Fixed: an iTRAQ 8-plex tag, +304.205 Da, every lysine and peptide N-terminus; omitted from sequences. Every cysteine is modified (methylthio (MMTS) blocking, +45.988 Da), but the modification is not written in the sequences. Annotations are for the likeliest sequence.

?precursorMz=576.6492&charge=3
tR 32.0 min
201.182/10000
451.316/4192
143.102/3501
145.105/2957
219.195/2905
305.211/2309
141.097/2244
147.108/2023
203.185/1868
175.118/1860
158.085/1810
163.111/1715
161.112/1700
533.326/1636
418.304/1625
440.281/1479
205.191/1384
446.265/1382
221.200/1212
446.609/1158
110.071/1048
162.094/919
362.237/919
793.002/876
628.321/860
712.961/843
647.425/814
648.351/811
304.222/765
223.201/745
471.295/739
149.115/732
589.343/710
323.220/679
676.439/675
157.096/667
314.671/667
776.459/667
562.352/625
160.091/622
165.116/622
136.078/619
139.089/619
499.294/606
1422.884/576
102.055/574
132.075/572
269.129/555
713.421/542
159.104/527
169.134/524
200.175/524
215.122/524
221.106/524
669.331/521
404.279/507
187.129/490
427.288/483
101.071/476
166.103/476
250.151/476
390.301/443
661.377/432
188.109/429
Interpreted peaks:
- y1+ +K, 451.316
- y3+ +PQ, 676.439
- b1+ +G, 362.237
- b2+ +H, 499.294
- b2++, 250.151
- b3++ +E, 314.671
- y2-NH3+, 562.352
- a2+, 471.295
- immonium Q, 101.071
- immonium E, 102.055
- immonium H, 110.071
- immonium Y, 136.078
- cleaved tag, 305.211
Candidate: GHEFYNPQK
Certainty: highly likely, 90%
PTMs: only the fixed ones | Elemental formula: C65[13C]14H118N20[15N]2O21 | Monoisotopic mass: 1726.9252 Da | Mass error: +0.3 ppm | Share of listed intensity explained: 18% | Bond coverage: 5 of 8 | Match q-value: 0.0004 | Source protein: mRNA export factor RAE1 (RAE1, P78406) | Species: Homo sapiens

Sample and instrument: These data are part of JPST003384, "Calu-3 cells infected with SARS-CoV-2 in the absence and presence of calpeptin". Sample species: Homo sapiens. Experimental condition: strain: Calu-3; material: cells. Proteolytic enzyme: trypsin. Analysis was carried out on TripleTOF 5600.